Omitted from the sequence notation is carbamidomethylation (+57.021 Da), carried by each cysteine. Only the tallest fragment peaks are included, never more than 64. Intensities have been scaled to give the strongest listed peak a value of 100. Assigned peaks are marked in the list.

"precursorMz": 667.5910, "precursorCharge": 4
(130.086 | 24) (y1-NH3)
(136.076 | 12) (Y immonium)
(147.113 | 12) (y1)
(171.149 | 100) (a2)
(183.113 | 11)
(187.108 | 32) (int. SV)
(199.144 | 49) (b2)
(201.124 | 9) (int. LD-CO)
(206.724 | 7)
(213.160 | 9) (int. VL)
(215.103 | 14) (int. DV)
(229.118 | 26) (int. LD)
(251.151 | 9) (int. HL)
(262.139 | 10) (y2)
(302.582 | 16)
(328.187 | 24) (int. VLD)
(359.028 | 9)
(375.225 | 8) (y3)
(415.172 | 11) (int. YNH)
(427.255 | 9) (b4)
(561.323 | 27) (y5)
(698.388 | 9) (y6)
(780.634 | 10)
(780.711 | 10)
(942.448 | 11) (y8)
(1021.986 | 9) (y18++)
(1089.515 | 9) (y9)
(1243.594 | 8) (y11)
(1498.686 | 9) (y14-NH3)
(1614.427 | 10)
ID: VVLDVVYNHLQGSGPFDEHSVLDK (confidence 90%)
Mods: none; Mass error: +0.3 ppm; Matched intensity: 86%; Cleavages seen: 11 of 23; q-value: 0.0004; Protein's organism: Cajanus cajan; Residues the ladder does not order: L3-D4, Y7-S13, G14-P15, D17-E18, S20-V21

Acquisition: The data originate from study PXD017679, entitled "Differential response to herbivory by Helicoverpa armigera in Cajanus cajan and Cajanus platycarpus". The sample comes from Cajanus cajan. Sample details: material: leaf. Proteins were cut into peptides with trypsin. Instrument used: Q Exactive HF.